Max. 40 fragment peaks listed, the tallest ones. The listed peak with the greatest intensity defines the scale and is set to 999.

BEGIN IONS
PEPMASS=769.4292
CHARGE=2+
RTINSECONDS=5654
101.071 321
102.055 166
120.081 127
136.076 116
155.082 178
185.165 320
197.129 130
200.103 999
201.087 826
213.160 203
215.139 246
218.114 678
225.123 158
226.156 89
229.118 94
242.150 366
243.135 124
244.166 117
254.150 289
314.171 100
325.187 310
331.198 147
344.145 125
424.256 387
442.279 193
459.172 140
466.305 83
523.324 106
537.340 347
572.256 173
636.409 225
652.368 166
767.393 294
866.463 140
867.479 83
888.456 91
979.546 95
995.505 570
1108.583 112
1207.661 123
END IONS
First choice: VLPGVAVLDDVEIQA
Assignment confidence: 0.99
Modified residues: none; Theoretical neutral mass: 1536.8399 Da; Share of listed intensity explained: 62%; Species: Marchantia polymorpha; Precursor neutral mass: 1536.844 Da; Order taken from the database: V1-L2, P3-V5, L8-D10, V11-E12, Q14-A15
Fragment matches: 200.10 [y2-H2O], 201.09 [y2-NH3], 218.11 [y2], 424.26 [internal-PGVAV], 537.34 [b6], 101.07 [imm. Q], 185.17 [a2], 325.19 [internal-PGVA], 254.15 [internal-PGV], 636.41 [b7], 213.16 [b2], 102.06 [imm. E], 331.20 [y3], 459.17 [internal-DDVE], 344.15 [internal-LDD], 1207.66 [b12], 314.17 [y3-NH3], 979.55 [b10], 466.31 [b5]

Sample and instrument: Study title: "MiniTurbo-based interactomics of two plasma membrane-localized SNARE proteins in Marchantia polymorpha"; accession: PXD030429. The origin of the sample is Marchantia polymorpha. Cleaved with trypsin. Mass spectrometer Q Exactive, fragmentation HCD.